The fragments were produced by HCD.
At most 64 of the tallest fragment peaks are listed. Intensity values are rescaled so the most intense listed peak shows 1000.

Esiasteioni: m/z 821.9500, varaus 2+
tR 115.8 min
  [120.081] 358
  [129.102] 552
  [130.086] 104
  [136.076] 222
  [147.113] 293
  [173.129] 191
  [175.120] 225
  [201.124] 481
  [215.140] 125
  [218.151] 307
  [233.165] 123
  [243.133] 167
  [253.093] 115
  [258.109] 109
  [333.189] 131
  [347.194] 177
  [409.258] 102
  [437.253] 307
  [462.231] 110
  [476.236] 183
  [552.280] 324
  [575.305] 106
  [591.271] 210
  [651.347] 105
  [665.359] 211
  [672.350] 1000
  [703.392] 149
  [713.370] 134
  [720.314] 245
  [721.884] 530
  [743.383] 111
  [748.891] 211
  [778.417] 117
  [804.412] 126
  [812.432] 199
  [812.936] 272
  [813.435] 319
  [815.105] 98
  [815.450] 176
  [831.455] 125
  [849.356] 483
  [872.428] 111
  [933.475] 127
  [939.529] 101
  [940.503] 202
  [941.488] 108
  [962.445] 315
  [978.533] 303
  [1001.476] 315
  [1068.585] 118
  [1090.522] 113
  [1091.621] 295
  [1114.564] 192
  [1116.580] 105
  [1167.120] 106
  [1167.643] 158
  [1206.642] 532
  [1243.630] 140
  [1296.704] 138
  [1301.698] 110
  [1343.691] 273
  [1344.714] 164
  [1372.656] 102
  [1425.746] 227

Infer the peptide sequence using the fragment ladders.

Precursor m/z 821.9500 at 2+ works out to 1641.885 Da neutral mass.

Beginning at water plus a proton (19.018), read the y ions from the C-terminus:
y1 147.113: +128.095 = K
y2 218.151: +71.038 = A
y3 347.194: +129.043 = E
y4 476.236: +129.042 = E
y5 575.305: +99.069 = V
y6 703.392: +128.087 = K
y7 831.455: +128.063 = Q
y8 978.533: +147.078 = F
y9 1091.621: +113.088 = L/I
y10 1206.642: +115.021 = D
y11 1343.691: +137.049 = H
Difference between MH+ and the last y ion: 299.20 = a gap of unknown composition

b series, N-terminal end first, starting from the mass of a proton (1.007):
b2 201.124: +200.117 = a gap (could be L/I + S, or T + V, in either order)
b4 437.253: +236.129 = a gap (could be H + V, in either order)
b5 552.280: +115.027 = D
b6 665.359: +113.079 = L/I
b7 812.432: +147.073 = F
b8 940.503: +128.071 = Q
b9 1068.585: +128.082 = K
b10 1167.643: +99.058 = V
b11 1296.704: +129.061 = E
b12 1425.746: +129.042 = E
Subtract the last b ion from the whole peptide (MH+, less water): 199.14 = a gap (could be A + K, in either order)

Joining the ladders at b 201.124 and y 1343.691: 99.09 = V

Together the steps give [200.117]VHDLFQKVEEAK, with each open stretch written as its mass. Mass does not tell L from I, so L stands for either.

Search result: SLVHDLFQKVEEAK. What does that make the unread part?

The gap of 200.117 is SL, calculated 200.116.
Calculated mass 1641.873 Da; observed 1641.885 Da.

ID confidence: 0.99
Matched peaks: {"immonium F": 120.081, "y1-18": 129.102, "y1-17": 130.086, "y1": 147.113, "a2": 173.129, "b2": 201.124, "y2": 218.151, "int HD": 253.093, "y3": 347.194, "a4": 409.258, "b4": 437.253, "b8-17^2": 462.231, "y4": 476.236, "b5": 552.280, "y5": 575.305, "b6": 665.359, "y11^2": 672.350, "y6": 703.392, "b12^2": 713.370, "y12^2": 721.884, "b13^2": 748.891, "y13^2": 778.417, "b7": 812.432, "prec-18^2": 812.936, "prec-17^2": 813.435, "y7": 831.455, "b8": 940.503, "y8": 978.533, "b9": 1068.585, "y9": 1091.621, "b10": 1167.643, "y10": 1206.642, "b11": 1296.704, "y11": 1343.691, "b12": 1425.746}